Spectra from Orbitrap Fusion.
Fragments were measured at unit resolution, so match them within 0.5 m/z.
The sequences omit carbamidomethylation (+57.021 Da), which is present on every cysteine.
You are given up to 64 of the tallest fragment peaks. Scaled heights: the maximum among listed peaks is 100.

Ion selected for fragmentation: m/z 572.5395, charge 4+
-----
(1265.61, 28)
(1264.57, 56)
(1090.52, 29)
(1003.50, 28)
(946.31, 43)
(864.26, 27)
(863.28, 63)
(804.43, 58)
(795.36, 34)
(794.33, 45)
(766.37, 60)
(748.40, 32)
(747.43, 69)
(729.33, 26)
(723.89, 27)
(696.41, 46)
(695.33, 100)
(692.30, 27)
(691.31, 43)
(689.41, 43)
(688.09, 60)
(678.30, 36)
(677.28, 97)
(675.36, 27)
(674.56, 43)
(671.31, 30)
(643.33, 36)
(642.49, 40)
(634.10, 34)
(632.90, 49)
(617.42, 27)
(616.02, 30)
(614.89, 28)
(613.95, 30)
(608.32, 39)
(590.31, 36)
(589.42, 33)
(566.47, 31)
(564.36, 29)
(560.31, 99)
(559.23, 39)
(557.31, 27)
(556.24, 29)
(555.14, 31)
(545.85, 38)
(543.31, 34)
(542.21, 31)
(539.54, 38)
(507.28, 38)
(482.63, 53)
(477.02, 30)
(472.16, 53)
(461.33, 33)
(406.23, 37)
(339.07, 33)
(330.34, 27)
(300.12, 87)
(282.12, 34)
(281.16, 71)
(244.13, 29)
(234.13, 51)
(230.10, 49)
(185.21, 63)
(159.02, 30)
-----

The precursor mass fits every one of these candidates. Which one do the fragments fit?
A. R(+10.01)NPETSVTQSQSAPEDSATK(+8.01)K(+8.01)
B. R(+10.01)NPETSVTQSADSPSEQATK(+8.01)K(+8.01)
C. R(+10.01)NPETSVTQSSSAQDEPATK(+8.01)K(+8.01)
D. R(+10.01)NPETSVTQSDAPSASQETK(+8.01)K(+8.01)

C - R(+10.01)NPETSVTQSSSAQDEPATK(+8.01)K(+8.01). For the b and y ions, the match counts are 13 for A, 14 for B, 20 for C and 13 for D.

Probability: 99%
Fragment assignments: b_2 281.16 | b_4 507.28 | y_10^2 545.85 | y_5 560.31 | y_11^2 589.42 | b_5-H2O or b_11-H2O^2 590.31 | b_5 608.32 | y_12^2 632.90 | b_6-H2O 677.28 | y_6 689.41 | b_6 695.33 | b_6 M+1 696.41 | y_14^2 747.43 | b_7 794.33 | y_7 804.43 | y_9 1003.50 | y_10 1090.52 | y_12 1264.57 | y_12 M+1 1265.61